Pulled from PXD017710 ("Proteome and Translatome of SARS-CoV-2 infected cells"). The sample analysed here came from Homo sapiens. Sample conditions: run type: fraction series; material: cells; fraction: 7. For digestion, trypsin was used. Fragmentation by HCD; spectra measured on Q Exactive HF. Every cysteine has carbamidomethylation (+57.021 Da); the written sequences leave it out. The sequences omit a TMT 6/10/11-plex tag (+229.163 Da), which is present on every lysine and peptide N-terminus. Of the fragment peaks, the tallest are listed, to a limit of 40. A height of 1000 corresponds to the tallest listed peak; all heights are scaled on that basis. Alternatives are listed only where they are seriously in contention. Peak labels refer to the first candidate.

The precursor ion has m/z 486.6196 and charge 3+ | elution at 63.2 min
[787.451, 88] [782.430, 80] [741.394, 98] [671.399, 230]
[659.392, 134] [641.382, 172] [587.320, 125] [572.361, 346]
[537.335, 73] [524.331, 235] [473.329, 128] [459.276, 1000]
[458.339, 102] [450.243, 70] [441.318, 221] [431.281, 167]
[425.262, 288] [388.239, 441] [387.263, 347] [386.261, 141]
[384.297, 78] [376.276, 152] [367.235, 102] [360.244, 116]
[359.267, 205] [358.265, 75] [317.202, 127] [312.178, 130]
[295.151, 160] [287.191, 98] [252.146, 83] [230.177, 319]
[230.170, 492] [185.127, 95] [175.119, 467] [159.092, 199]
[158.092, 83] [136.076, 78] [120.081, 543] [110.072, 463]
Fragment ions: Imm-H = 110.072 | Imm-F = 120.081 | y(1)-NH3 = 158.092 | y(1) = 175.119 | AL internal = 185.127 | cleaved tag = 230.170 | y(2)-NH3 = 295.151 | y(2) = 312.178 | b(1) = 317.202 | a(2) = 360.244 | b(2) = 388.239 | y(3) = 425.262 | a(3) = 431.281 | b(3) = 459.276 | y(4) = 524.331 | b(4) = 572.361 | b(5)-H2O = 641.382 | b(5) = 659.392 | y(5) = 671.399 | y(6)-NH3 = 782.430 | b(6) = 787.451
Rank 1: SAALSQFVIHR
P(correct): 0.99
Other candidates: none in contention
Modified residues: only the fixed ones
Theoretical neutral mass: 1456.8353 Da
Explained intensity: 68%
Cleavages seen: 10 of 10
Observed mass: 1456.837 Da
Order taken from the database: none